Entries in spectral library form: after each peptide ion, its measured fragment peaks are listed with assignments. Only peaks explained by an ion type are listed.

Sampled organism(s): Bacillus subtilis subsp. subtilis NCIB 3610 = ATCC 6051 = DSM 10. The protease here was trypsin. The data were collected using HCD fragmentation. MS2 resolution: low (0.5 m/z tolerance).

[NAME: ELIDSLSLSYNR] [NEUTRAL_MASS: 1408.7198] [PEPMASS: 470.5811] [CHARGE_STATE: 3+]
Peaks
[215.1, 259] a2+
[243.1, 178] b2+
[272.1, 126] y2-NH3+
[289.3, 155] y2+
[338.2, 120] b3-H2O+
[427.2, 106] y7++ or b8-H2O++
[435.1, 116] y3-NH3+
[452.2, 558] y3+
[539.1, 1000] y4+
[540.1, 306] y4+ isotope
[558.1, 132] b5+
[561.2, 249] b10++
[652.2, 264] y5+
[739.3, 383] y6+
Probability correct: 0.99

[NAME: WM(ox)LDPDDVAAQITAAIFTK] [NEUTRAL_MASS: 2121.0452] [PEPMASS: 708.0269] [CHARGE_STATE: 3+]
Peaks
[395.3, 311] y3+
[447.2, 232] b3+
[508.2, 544] y4+
[530.2, 422] b9++
[562.2, 438] b4+
[732.3, 539] y14++
[751.6, 1000] y7+
[864.4, 503] y8+
[889.2, 931] b7+
[992.4, 230] y9+
[1059.4, 252] b9+
[1063.6, 249] y10+
Probability correct: 0.99

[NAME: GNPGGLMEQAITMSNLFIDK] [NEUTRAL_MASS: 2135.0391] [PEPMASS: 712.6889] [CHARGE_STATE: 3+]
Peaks
[262.1, 362] y2+
[375.4, 417] y3+ or y6++
[479.1, 197] b6-NH3+
[496.2, 157] b6+
[585.2, 216] b12++
[694.1, 170] b14++
[749.2, 252] y6+
[836.3, 678] y7+
[837.4, 206] y7+ isotope
[955.2, 256] b10+
[967.4, 451] y8+
[968.3, 187] y8+ isotope
[983.2, 281] y18++
[1068.5, 1000] y9+ or b11+
[1181.7, 249] y10+
Probability correct: 0.99

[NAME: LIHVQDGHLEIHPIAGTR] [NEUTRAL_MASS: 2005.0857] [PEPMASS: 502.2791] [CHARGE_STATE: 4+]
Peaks
[209.1, 222] b2-H2O+
[307.8, 893] y6++
[364.3, 242] b3+
[376.4, 152] y7++
[404.3, 1000] y4+
[405.3, 164] y4+ isotope
[434.5, 295] y12+++
[450.6, 324] b8++
[517.2, 354] y5+
[548.4, 254] y15+++
[554.1, 315] y10++
[571.9, 398] b10++
[594.1, 557] y16+++
[614.3, 895] y6+
[615.3, 272] y6+ isotope
[751.3, 168] y7+
Probability correct: 0.99